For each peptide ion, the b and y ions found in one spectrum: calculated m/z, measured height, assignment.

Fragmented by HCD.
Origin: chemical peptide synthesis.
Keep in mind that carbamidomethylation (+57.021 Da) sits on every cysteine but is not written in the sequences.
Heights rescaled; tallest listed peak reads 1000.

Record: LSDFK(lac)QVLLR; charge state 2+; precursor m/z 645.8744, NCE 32
175.119=994 = y1+ | 201.123=649 = b2+ | 288.203=616 = y2+ | 316.150=509 = b3+ | 401.287=640 = y3+ | 414.769=156 = y6++
445.735=14 = b7++ | 463.219=182 = b4+ | 488.303=112 = y7++ | 500.355=462 = y4+ | 502.277=2 = b8++ | 558.819=1 = b9++
589.332=14 = y9++ | 628.414=1000 = y5+ | 663.335=45 = b5+ | 791.393=45 = b6+ | 828.530=500 = y6+ | 890.462=11 = b7+
975.599=189 = y7+ | 1003.546=20 = b8+ | 1090.625=233 = y8+ | 1116.630=4 = b9+ | 1177.658=108 = y9+

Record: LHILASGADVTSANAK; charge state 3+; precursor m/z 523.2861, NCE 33
147.113=101 = y1+ | 218.150=115 = y2+ | 245.635=9 = y5++ | 251.150=356 = b2+ | 296.158=34 = y6++ | 332.193=139 = y3+
345.693=9 = y7++ | 346.708=28 = b7++ | 364.234=387 = b3+ | 403.230=162 = y4+ | 439.740=23 = b9++ | 477.318=143 = b4+
490.262=462 = y5+ | 548.355=221 = b5+ | 591.310=1000 = y6+ | 635.388=94 = b6+ | 690.378=171 = y7+ | 692.409=195 = b7+
763.446=135 = b8+ | 805.405=142 = y8+ | 876.442=10 = y9+ | 878.473=419 = b9+ | 977.541=31 = b10+

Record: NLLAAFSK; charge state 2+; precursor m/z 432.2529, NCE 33
147.113=502 = y1+ | 228.134=377 = b2+ | 234.145=961 = y2+ | 341.218=152 = b3+ | 381.213=598 = y3+ | 452.250=523 = y4+
523.287=1000 = y5+ | 636.372=958 = y6+ | 749.456=71 = y7+

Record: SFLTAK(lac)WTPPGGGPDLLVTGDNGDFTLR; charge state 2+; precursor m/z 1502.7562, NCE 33
175.119=327 = y1+ | 235.108=125 = b2+ | 288.203=254 = y2+ | 348.192=92 = b3+ | 449.239=134 = b4+ | 520.277=152 = b5+
536.319=367 = y4+ | 708.367=115 = y6+ | 720.393=182 = b6+ | 822.410=458 = y7+ | 906.472=109 = b7+ | 950.974=135 = y19++
994.459=119 = y9+ | 999.500=1000 = y20++ | 1007.520=231 = b8+ | 1095.506=348 = y10+ | 1194.575=289 = y11+ | 1307.659=119 = y12+
1420.743=260 = y13+ | 1632.823=223 = y15+ | 1803.887=102 = y18+ | 1997.993=463 = y20+

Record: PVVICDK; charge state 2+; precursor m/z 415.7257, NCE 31
147.113=129 = y1+ | 197.128=592 = b2+ | 262.140=138 = y2+ | 296.197=138 = b3+ | 317.665=1 = y5++ | 409.281=15 = b4+
422.170=445 = y3+ | 535.254=353 = y4+ | 569.312=4 = b5+ | 634.323=1000 = y5+ | 684.339=9 = b6+ | 733.391=397 = y6+

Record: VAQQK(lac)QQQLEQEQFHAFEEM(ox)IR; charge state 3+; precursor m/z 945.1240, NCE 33
171.113=341 = b2+ | 175.119=1000 = y1+ | 288.203=186 = y2+ | 299.171=692 = b3+ | 314.177=115 = b5++ | 427.230=329 = b4+
435.238=207 = y3+ | 524.748=352 = y8++ | 564.281=264 = y4+ | 598.282=208 = y9++ | 627.346=407 = b5+ | 662.311=135 = y10++
693.324=315 = y5+ | 726.832=264 = y11++ | 755.405=215 = b6+ | 790.862=269 = y12++ | 840.392=689 = y6+ | 855.383=495 = y13++
911.429=820 = y7+ | 911.925=810 = y14++ | 975.954=360 = y15++ | 1039.984=443 = y16++ | 1048.488=765 = y8+ | 1104.013=427 = y17++
1195.556=651 = y9+ | 1204.071=515 = y18++ | 1323.615=490 = y10+ | 1367.648=181 = y21++ | 1452.658=307 = y11+ | 1580.716=168 = y12+
1709.759=142 = y13+

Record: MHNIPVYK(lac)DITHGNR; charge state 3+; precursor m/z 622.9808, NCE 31
175.119=245 = y1+ | 242.125=141 = y4++ | 269.107=1000 = b2+ | 289.162=46 = y2+ | 292.649=88 = y5++ | 297.147=25 = b5++
346.183=203 = y3+ | 346.681=10 = b6++ | 349.191=106 = y6++ | 383.150=586 = b3+ | 406.704=9 = y7++ | 483.242=220 = y4+
496.234=365 = b4+ | 506.762=126 = y8++ | 528.271=30 = b8++ | 584.290=429 = y5+ | 585.784=7 = b9++ | 588.294=200 = y9++
593.286=33 = b5+ | 637.828=25 = y10++ | 642.326=2 = b10++ | 686.354=842 = y11++ | 692.355=70 = b6+ | 697.374=188 = y6+
742.896=93 = y12++ | 761.380=10 = b12++ | 799.918=43 = y13++ | 812.401=317 = y7+ | 855.418=27 = b7+ | 868.447=52 = y14++
1012.517=240 = y8+ | 1170.561=13 = b9+ | 1175.580=245 = y9+ | 1274.649=48 = y10+ | 1283.645=2 = b10+ | 1371.702=125 = y11+

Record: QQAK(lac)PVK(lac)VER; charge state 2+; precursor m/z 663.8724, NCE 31
175.119=102 = y1+ | 257.124=95 = b2+ | 304.162=31 = y2+ | 328.162=189 = b3+ | 400.237=98 = y6++ | 403.230=59 = y3+
500.295=22 = y7++ | 528.278=25 = b4+ | 535.814=2 = y8++ | 599.843=7 = y9++ | 603.346=81 = y4+ | 702.414=26 = y5+
724.399=6 = b6+ | 799.467=1000 = y6+ | 924.515=1 = b7+ | 999.583=89 = y7+ | 1070.620=225 = y8+ | 1152.626=4 = b9+
1198.679=2 = y9+

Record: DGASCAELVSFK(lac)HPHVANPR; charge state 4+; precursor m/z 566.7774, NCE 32
173.056=360 = b2+ | 175.119=330 = y1+ | 244.093=104 = b3+ | 272.172=74 = y2+ | 331.125=13 = b4+ | 347.193=19 = y6++
376.540=9 = y9+++ | 395.720=126 = y7++ | 454.574=11 = y11+++ | 457.252=83 = y4+ | 464.249=100 = y8++ | 487.597=22 = y12+++
556.320=25 = y5+ | 564.307=101 = y9++ | 568.306=90 = y14+++ | 570.263=6 = b15+++ | 637.841=154 = y10++ | 681.357=429 = y11++
693.379=65 = y6+ | 730.891=201 = y12++ | 787.434=198 = y13++ | 790.432=416 = y7+ | 851.955=36 = y14++ | 854.891=42 = b15++
887.473=1000 = y15++ | 927.491=133 = y8+ | 1075.034=15 = y19++ | 1460.776=9 = y12+

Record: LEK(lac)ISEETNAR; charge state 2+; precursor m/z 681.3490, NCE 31
175.119=237 = y1+ | 246.156=95 = y2+ | 360.199=48 = y3+ | 403.686=15 = y7++ | 443.250=670 = b3+ | 460.228=11 = y8++
461.247=123 = y4+ | 556.334=21 = b4+ | 560.286=61 = y9++ | 590.289=115 = y5+ | 624.807=8 = y10++ | 643.366=2 = b5+
719.332=125 = y6+ | 806.364=1000 = y7+ | 901.451=5 = b7+ | 919.448=459 = y8+ | 1002.499=5 = b8+ | 1119.564=163 = y9+
1187.579=8 = b10+ | 1248.607=4 = y10+

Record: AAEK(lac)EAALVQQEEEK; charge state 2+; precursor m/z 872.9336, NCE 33
143.081=199 = b2+ | 147.113=135 = y1+ | 272.124=199 = b3+ | 276.155=118 = y2+ | 405.198=97 = y3+ | 472.240=375 = b4+
534.241=249 = y4+ | 601.283=205 = b5+ | 662.299=323 = y5+ | 672.320=194 = b6+ | 743.357=183 = b7+ | 790.358=551 = y6+
889.426=829 = y7+ | 955.509=36 = b9+ | 1002.510=697 = y8+ | 1073.547=800 = y9+ | 1144.584=1000 = y10+ | 1273.627=801 = y11+
1473.743=136 = y12+